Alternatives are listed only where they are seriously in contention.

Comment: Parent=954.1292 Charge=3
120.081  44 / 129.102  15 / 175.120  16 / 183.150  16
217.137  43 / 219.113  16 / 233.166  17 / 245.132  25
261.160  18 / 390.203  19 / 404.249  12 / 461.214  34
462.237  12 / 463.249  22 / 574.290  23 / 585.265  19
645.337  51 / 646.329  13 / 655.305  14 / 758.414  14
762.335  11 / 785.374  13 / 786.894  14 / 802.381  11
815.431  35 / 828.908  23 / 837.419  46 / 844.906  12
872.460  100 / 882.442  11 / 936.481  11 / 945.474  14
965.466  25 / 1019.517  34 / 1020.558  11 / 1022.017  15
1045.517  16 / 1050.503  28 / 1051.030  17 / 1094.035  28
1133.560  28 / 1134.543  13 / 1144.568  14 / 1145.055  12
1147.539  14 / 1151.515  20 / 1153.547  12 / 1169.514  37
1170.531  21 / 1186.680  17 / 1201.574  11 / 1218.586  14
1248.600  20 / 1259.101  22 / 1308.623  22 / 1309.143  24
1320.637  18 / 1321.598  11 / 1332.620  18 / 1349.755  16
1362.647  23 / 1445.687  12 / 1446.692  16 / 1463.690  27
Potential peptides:
1. MIVDNTSGIEIDTPEDLERAQAEWK (90%)
Chemical formula: C122H194N32O45S
Error: +2.1 ppm
Share of listed intensity explained: 20%
Source protein: 3-deoxy-manno-octulosonate cytidylyltransferase (kdsB, F0RIQ1)
Residues: 218-242
Order not shown by the fragments: M1-I2, E10-D12, T13-A22, E23-K25
Peak labels: 217.137 is a2 | 1050.503 is y18^2 | 1094.035 is y19^2 | 965.466 is y16^2 | 245.132 is b2 | 1308.623 is y23^2 | 1259.101 is y22^2 | 1022.017 is y17^2 | 129.102 is y1-H2O | 1144.568 is y20^2 | 786.894 is y13^2 | 462.237 is y3 | 1201.574 is y21^2

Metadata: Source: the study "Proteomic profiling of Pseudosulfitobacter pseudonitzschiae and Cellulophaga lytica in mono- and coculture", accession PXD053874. Organisms in this study: Cellulophaga lytica and Pseudosulfitobacter pseudonitzschiae. Cleaved with trypsin. Setup: Orbitrap Exploris 480, HCD.